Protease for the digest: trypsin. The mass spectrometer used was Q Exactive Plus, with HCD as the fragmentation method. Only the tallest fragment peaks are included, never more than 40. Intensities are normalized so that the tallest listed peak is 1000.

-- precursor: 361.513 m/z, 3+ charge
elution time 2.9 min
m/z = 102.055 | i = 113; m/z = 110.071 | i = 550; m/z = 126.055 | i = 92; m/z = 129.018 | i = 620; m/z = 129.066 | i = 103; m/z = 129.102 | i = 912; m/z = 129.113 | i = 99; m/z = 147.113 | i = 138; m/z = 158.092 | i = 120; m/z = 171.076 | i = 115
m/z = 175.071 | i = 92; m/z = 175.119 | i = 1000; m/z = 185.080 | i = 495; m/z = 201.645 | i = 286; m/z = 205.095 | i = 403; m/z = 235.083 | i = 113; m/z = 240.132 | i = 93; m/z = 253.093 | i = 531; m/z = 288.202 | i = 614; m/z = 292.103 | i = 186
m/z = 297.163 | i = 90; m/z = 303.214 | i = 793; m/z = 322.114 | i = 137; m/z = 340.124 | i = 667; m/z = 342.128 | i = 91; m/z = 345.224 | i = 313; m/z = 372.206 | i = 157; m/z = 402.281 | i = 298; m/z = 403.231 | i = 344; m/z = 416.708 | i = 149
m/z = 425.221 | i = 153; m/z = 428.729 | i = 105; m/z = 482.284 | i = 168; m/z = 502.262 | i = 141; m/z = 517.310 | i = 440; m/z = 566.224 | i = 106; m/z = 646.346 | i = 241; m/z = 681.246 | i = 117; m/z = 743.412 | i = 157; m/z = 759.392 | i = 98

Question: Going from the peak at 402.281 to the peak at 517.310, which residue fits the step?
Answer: The gap is 115.029, which matches aspartate (D), residue mass 115.027.

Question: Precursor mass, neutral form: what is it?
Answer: 1081.517 Da. Working: subtract the proton mass 1.00728 from the m/z, then multiply by 3.

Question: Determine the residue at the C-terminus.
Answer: Arginine, symbol R.

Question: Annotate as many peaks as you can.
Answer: 102.055 [imm. E]; 110.071 [imm. H]; 129.113 [imm. R]; 158.092 [y1-NH3]; 175.119 [y1]; 201.645 [y3²⁺]; 235.083 [b2-H2O]; 253.093 [b2]; 303.214 [y2]; 322.114 [b3-H2O]; 340.124 [b3]; 342.128 [int(PED)]; 372.206 [y6²⁺]; 402.281 [y3]; 517.310 [y4]; 566.224 [b5]; 646.346 [y5]; 681.246 [b6]

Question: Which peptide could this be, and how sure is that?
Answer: HDSPEDVKR
P(correct): 99%